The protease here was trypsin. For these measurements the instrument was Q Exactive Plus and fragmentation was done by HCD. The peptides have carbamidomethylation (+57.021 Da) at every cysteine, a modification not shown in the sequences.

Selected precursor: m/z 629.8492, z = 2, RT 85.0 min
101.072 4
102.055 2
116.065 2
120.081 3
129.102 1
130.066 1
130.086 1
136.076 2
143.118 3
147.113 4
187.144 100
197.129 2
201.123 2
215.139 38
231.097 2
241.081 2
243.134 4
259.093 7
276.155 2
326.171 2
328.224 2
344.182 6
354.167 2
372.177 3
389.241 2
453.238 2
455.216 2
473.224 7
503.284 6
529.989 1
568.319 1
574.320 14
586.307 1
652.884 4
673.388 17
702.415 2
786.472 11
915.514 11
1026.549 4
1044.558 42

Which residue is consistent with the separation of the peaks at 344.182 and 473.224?
Gap 129.042: glutamate (E), residue mass 129.043.

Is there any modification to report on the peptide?
No, nothing to report.

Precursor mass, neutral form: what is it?
Computed: 1257.684 Da. Method: (m/z − 1.00728) × 2.

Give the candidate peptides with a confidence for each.
TIEEIVANLEK 0.99

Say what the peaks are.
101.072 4 none
102.055 2 immonium E
116.065 2 none
120.081 3 none
129.102 1 y1-H2O
130.066 1 none
130.086 1 y1-NH3
136.076 2 none
143.118 3 none
147.113 4 y1
187.144 100 a2
197.129 2 b2-H2O
201.123 2 none
215.139 38 b2
231.097 2 internal EE-CO
241.081 2 internal EE-H2O
243.134 4 internal IE
259.093 7 internal EE
276.155 2 y2
326.171 2 b3-H2O
328.224 2 none
344.182 6 b3
354.167 2 internal IEE-H2O
372.177 3 internal IEE
389.241 2 y3
453.238 2 none
455.216 2 b4-H2O
473.224 7 b4
503.284 6 y4
529.989 1 none
568.319 1 none
574.320 14 y5
586.307 1 b5
652.884 4 none
673.388 17 y6
702.415 2 none
786.472 11 y7
915.514 11 y8
1026.549 4 y9-H2O
1044.558 42 y9

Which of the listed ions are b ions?
b2, b3, b4 and b5.

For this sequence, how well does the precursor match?
theoretical_mz=629.8481; error=+1.8 ppm.

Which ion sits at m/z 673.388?
Peak at m/z 673.388, assigned y6: the last 6 residues (VANLEK), charge 1+.